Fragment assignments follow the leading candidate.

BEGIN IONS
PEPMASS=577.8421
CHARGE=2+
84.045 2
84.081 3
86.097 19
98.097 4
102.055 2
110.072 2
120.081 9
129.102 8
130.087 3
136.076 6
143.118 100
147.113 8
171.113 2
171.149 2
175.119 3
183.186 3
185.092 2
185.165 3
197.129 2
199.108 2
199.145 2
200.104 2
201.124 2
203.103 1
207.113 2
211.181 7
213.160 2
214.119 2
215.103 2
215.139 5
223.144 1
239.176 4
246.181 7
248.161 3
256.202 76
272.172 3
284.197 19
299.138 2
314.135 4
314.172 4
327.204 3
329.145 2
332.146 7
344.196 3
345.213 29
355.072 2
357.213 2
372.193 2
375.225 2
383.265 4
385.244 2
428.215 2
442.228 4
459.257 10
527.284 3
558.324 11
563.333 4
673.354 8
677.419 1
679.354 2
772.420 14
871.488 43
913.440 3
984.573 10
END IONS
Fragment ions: 84.081 = imm K-NH3, 86.097 = imm L/I, 129.102 = y1-H2O, 130.087 = y1-NH3, 143.118 = a1, 147.113 = y1, 171.113 = b1, 171.149 = VV-CO internal, 185.165 = IV-CO internal, 199.108 = PT internal, 199.145 = VV internal, 213.160 = IV internal, 214.119 = VN internal, 215.103 = VD internal, 248.161 = y2, 256.202 = a2, 284.197 = b2, 314.172 = VVD internal, 327.204 = y3-H2O, 329.145 = DVN internal, 345.213 = y3, 383.265 = b3, 428.215 = VDVN internal, 442.228 = y4-NH3, 459.257 = y4, 558.324 = y5, 673.354 = y6, 772.420 = y7, 871.488 = y8, 984.573 = y9
Candidate peptides:
#1 [+57.0215]-IIVVDVNPTK - strong
Formula: C52H91N13O16
Mass error: -0.9 ppm
Share of listed intensity explained: 79%
Bonds covered: 9 of 9
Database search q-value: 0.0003
From protein: S-(hydroxymethyl)glutathione dehydrogenase (BJF96_g2652, A0A2J8FS23)
Residues: 222-231
Taxon: Verticillium dahliae
Neutral mass: 1153.670 Da
Order not shown by the fragments: none

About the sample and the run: Source organism: Verticillium dahliae JR2. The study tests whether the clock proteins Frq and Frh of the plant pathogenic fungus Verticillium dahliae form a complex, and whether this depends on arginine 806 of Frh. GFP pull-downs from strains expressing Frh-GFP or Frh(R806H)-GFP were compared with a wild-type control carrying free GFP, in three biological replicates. Conditions of this sample: strain: JR2; material: mycelium; medium: simulated xylem medium; time: 2 days; extract: GFP pull-down eluate. The peptides come from proteins digested with trypsin. The mass spectrometer used for acquisition was Q Exactive HF. The peak lists were processed by MaxQuant, which moves fragments of known charge to their 1+ m/z.